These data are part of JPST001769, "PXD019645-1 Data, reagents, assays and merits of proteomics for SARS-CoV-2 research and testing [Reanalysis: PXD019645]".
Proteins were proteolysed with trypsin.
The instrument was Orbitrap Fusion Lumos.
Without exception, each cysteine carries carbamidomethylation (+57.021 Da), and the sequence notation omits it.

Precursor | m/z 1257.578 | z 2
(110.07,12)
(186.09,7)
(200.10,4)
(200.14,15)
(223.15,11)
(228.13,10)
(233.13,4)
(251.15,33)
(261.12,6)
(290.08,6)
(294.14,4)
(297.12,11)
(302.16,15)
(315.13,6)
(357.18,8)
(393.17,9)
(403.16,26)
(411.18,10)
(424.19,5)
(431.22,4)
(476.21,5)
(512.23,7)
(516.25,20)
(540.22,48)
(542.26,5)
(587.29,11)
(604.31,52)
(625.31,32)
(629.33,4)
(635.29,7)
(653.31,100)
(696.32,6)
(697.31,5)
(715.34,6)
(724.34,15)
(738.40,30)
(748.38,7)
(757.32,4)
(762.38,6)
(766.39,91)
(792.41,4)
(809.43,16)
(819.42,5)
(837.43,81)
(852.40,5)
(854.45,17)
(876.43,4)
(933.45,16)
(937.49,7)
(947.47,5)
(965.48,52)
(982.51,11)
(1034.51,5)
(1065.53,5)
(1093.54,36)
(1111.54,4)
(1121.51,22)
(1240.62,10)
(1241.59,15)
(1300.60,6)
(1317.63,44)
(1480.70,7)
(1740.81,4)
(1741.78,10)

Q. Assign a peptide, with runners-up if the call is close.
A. NIEGQMTPYYPVGMGNGTPCSLK
How sure: 0.99
Alternatives: -

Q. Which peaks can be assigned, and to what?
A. 200.14: a2 | 228.13: b2 | 297.12: int(EGQ-H2O) | 315.13: int(EGQ) | 357.18: b3 | 424.19: int(PYY) | 542.26: b5 | 587.29: y5-NH3 | 604.31: y5 | 757.32: b7-NH3 | 762.38: y7 | 876.43: y8 | 933.45: y9 | 1121.51: y11 | 1300.60: y13-NH3 | 1317.63: y13 | 1480.70: y14 | 1740.81: y16

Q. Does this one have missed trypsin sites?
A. Zero missed sites.

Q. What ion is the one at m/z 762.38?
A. m/z 762.38 is labelled y7, which refers to the last 7 residues (GTPCSLK), charge 1+.

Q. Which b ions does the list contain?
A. b2, b3 and b5.